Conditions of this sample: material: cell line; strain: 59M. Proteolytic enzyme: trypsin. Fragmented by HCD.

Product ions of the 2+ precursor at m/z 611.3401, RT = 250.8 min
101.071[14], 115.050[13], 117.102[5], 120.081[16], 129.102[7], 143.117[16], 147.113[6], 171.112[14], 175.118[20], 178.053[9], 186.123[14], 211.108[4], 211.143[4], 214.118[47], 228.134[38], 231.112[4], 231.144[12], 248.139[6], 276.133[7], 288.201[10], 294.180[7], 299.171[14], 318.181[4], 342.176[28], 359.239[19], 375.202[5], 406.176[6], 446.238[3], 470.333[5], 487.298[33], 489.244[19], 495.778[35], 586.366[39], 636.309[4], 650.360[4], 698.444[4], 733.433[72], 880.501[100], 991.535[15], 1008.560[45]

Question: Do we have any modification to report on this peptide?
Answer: Yes, the peptide is modified: carbamylation on the N-terminus.

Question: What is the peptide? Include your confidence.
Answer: (carb)-AVQFFVQALR (99%)

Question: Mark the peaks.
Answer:
  101.071 imm. Q
  115.050 b1
  120.081 imm. F
  175.118 y1
  186.123 a2
  214.118 b2
  228.134 int(VQ)
  248.139 int(QF-CO)
  276.133 int(QF)
  288.201 y2
  299.171 int(VQA)
  342.176 b3
  359.239 y3
  375.202 int(VQF)
  446.238 int(FVQA)
  487.298 y4
  489.244 b4
  586.366 y5
  636.309 b5
  733.433 y6
  880.501 y7
  991.535 y8-NH3
  1008.560 y8

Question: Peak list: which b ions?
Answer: b1, b2, b3, b4 and b5.

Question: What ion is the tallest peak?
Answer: The identity of the m/z 880.501 peak is y7: the last 7 residues (FFVQALR), charge 1+.